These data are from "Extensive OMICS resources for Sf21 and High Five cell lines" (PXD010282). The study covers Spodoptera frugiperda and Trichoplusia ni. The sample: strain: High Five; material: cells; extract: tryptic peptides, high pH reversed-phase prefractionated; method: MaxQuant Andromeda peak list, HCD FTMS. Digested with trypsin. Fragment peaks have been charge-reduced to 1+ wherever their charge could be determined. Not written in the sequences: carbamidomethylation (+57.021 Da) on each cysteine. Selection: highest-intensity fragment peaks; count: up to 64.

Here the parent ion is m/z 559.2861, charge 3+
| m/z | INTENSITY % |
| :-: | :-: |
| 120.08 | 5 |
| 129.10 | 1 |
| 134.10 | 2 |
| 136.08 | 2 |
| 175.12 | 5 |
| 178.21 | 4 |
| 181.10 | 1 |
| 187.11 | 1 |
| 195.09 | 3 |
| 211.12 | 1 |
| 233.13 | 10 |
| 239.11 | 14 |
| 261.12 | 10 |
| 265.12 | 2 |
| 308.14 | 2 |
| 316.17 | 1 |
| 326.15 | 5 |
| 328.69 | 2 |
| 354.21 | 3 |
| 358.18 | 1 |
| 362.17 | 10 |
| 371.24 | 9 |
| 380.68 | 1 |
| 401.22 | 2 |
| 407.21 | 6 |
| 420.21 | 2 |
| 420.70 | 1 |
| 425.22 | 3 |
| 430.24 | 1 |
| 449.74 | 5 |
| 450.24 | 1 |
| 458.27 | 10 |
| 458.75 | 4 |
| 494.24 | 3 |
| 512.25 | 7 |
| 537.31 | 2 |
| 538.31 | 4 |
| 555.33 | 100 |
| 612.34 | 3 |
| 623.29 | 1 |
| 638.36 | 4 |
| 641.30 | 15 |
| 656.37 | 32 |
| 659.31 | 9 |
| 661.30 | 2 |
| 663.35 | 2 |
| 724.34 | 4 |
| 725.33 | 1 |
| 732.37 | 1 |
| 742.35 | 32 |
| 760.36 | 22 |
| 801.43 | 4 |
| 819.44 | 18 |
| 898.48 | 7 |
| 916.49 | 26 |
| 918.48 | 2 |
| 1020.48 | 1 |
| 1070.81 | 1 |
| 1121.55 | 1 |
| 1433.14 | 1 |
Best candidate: THSVSFTPYTPSPVR
Reliability: secure
Molecular formula: C76H114N20O23; Calculated monoisotopic mass: 1674.8366 Da; Bond coverage: 12 of 14; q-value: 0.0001
Matched peaks: imm F = 120.08; imm Y = 136.08; y1 = 175.12; internal SV = 187.11; a2 = 211.12; internal PY-CO = 233.13; b2 = 239.11; internal PY = 261.12; internal YT = 265.12; b3-H2O = 308.14; b3 = 326.15; y6^2 = 328.69; y3-NH3 = 354.21; internal TPY = 362.17; y3 = 371.24; b7^2 = 380.68; y7-H2O^2 = 401.22; b4-H2O = 407.21; b8-H2O^2 = 420.21; b4 = 425.22; y8-H2O^2 = 449.74; y8-NH3^2 = 450.24; y4 = 458.27; y8^2 = 458.75; b5-H2O = 494.24; b5 = 512.25; y5-H2O = 537.31; y5 = 555.33; y6-H2O = 638.36; b6-H2O = 641.30; y6 = 656.37; b6 = 659.31; a7 = 732.37; b7-H2O = 742.35; b7 = 760.36; y7-H2O = 801.43; y7 = 819.44; y8-H2O = 898.48; y8 = 916.49; b9 = 1020.48